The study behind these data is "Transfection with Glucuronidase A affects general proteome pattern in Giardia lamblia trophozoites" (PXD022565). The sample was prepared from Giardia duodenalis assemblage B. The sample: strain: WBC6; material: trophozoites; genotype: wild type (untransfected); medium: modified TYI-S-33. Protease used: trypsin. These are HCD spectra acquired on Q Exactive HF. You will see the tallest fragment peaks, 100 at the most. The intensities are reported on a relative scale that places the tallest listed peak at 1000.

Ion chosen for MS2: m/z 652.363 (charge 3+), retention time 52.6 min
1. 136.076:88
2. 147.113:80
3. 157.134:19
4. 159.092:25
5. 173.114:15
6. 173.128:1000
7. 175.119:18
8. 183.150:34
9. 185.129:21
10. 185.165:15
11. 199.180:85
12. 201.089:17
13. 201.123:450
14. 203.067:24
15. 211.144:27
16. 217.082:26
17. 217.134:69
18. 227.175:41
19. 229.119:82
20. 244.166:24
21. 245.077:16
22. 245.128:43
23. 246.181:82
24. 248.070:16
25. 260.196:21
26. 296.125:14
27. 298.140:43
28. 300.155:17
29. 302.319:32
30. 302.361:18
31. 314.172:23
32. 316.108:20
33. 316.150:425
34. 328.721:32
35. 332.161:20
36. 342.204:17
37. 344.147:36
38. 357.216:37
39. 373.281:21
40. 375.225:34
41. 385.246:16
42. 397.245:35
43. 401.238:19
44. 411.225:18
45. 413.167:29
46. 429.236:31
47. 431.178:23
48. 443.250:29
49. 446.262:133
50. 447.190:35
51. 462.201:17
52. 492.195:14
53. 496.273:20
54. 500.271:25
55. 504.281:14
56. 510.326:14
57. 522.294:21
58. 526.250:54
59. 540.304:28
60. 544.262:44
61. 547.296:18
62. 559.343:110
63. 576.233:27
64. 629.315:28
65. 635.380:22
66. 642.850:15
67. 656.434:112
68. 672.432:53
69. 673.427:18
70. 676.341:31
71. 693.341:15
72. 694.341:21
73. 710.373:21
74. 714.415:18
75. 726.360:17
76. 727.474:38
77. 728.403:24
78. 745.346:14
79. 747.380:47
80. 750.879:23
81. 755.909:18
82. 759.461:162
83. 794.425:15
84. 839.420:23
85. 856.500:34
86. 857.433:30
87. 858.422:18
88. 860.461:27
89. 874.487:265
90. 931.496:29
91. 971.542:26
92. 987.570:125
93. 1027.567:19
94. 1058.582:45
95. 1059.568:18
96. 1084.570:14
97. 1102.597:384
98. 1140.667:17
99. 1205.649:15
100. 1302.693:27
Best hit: IIDTPIPFSDEAPSVLIK (0.90)
PTMs: none
Formula: C91H147N19O28
Theoretical neutral mass: 1954.0663 Da
Bonds covered: 13 of 17
Protein match: Inosine-uridine nucleoside N-ribohydrolase (QR46_3645, A0A132NQQ3)
Protein positions: 122-139
Residues the ladder does not order: D10-E11, P13-V15
Identified fragments: 147.113 y1 | 199.180 a2 | 227.175 b2 | 260.196 y2 | 328.721 y6++ | 342.204 b3 | 373.281 y3 | 443.250 b4 | 522.294 b5-H2O | 540.304 b5 | 635.380 b6-H2O | 642.850 y12-H2O++ | 656.434 y6 | 727.474 y7 | 971.542 y9 | 1058.582 y10 | 1205.649 y11 | 1302.693 y12